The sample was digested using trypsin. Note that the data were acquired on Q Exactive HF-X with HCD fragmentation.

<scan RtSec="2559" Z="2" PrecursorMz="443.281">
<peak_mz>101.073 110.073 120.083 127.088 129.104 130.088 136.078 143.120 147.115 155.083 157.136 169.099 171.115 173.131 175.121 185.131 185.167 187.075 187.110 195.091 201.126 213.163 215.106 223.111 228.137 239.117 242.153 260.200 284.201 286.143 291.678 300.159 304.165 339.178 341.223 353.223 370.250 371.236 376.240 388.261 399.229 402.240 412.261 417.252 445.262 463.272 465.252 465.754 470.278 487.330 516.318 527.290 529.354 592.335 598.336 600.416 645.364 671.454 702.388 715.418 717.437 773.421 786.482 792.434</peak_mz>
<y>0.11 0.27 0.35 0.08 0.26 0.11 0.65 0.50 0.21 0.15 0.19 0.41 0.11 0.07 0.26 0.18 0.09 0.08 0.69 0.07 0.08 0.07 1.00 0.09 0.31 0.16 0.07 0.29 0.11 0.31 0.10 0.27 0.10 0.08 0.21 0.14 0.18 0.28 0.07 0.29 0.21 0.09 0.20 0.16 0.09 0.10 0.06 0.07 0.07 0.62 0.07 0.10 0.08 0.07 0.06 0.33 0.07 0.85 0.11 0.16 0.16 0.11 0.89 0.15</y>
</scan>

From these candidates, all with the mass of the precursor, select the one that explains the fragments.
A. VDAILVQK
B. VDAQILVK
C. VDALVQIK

C - VDALVQIK.

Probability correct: 99%
Fragment matches:
  147.115 y1
  260.200 y2
  388.261 y3
  487.330 y4
  600.416 y5
  671.454 y6
  786.482 y7
  215.106 b2
  286.143 b3
  399.229 b4
  129.104 y1-H2O
  130.088 y1-NH3
  370.250 y3-H2O
  371.236 y3-NH3
  187.110 a2
  157.136 internal-AL-CO
  185.131 internal-AL
  185.167 internal-LV-CO
  187.075 internal-DA
  213.163 internal-LV
  228.137 internal-VQ
  242.153 internal-QI
  284.201 internal-ALV
  300.159 internal-DAL
  341.223 internal-LVQ
  412.261 internal-ALVQ
  101.073 imm. Q